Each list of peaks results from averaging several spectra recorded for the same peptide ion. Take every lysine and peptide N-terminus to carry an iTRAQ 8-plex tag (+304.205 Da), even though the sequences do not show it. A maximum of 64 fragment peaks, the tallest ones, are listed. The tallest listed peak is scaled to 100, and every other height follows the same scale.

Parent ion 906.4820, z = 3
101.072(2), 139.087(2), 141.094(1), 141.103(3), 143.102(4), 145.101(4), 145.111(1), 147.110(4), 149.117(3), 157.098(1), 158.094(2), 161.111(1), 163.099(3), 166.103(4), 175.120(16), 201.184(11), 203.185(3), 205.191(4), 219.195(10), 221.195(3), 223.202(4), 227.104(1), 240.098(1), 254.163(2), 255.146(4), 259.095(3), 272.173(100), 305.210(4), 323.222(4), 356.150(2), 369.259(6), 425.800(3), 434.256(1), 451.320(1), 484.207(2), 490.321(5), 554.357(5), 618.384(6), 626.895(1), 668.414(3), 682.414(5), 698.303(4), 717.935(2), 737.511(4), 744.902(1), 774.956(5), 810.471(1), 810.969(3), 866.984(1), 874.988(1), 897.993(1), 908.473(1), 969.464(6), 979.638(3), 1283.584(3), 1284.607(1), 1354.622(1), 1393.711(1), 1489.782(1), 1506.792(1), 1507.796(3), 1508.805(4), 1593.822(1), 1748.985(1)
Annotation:
ion	m/z
y1	175.120
y2	272.173
y8	969.464
y11	1283.584
y12	1354.622
b1	737.511
b1 2+	369.259
b2 2+	425.800
b3	979.638
b3 2+	490.321
b4 2+	554.357
b5 2+	618.384
b6 2+	682.414
b7 2+	717.935
b8 2+	774.956
b9 2+	810.471
b10	1748.985
b10 2+	874.988
y1-NH3	158.094
y2-H2O	254.163
y2-NH3	255.146
EP internal	227.104
EE internal	259.095
EPE internal	356.150
PEEQ internal	484.207
PEEQVD internal	698.303
immonium Q	101.072
cleaved tag	305.210
b9 2+ iso1	810.969
y11 iso1	1284.607
Top candidate: KLEQQQANAEPEEQVDPR (0.99)
Modified residues: only the fixed ones
Intensity explained: 68%
Cleavages seen: 12 of 17
Organism: Escherichia coli
Order taken from the database: P11-D16

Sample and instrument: The sample originates from Escherichia coli. Note that fragmentation was by HCD.